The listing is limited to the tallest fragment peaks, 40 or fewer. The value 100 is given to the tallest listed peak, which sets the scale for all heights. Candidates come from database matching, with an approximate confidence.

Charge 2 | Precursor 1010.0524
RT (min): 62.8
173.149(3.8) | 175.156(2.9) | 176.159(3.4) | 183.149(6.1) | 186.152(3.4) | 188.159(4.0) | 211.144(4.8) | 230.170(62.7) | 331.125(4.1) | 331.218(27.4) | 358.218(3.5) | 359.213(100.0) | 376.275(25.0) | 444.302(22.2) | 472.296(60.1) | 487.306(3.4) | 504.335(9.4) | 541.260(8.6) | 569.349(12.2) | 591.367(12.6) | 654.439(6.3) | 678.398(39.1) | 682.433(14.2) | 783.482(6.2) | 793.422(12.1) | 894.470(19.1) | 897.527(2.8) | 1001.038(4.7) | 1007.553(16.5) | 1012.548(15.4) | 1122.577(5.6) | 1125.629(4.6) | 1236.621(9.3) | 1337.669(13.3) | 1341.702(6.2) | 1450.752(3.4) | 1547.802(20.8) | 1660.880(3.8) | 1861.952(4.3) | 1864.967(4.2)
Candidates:
1) [TMT6plex]-ELPITNDITDSSQK[TMT6plex]	0.99
Chemical formula: C81[13C]8H149N19[15N]2O31
Monoisotopic mass: 2018.0937 Da
Precursor error: -1.7 ppm
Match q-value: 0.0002
Species: Mus musculus
Observed mass: 2018.090 Da
Marked peaks: 183.149 = int(LP-CO); 211.144 = int(LP); 230.170 = intact tag; 331.125 = int(TND); 331.218 = a1; 359.213 = b1; 376.275 = y1; 444.302 = a2; 472.296 = b2; 487.306 = y2-NH3; 504.335 = y2; 541.260 = int(PITND); 569.349 = b3; 591.367 = y3; 654.439 = a4; 678.398 = y4; 682.433 = b4; 783.482 = b5; 793.422 = y5; 894.470 = y6; 897.527 = b6; 1001.038 = parent-H2O 2+; 1007.553 = y7; 1012.548 = b7; 1122.577 = y8; 1125.629 = b8; 1236.621 = y9; 1337.669 = y10; 1341.702 = b10; 1450.752 = y11; 1547.802 = y12; 1660.880 = y13

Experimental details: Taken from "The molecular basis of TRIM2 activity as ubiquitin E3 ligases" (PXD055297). Species listed for the study: Homo sapiens and Mus musculus. The sample: method: TMT isobaric labelling, high pH reversed-phase fractionation, nanoLC-MS/MS DDA; fraction: fraction 10. Digestion of the proteins employed trypsin. Fragmentation: HCD.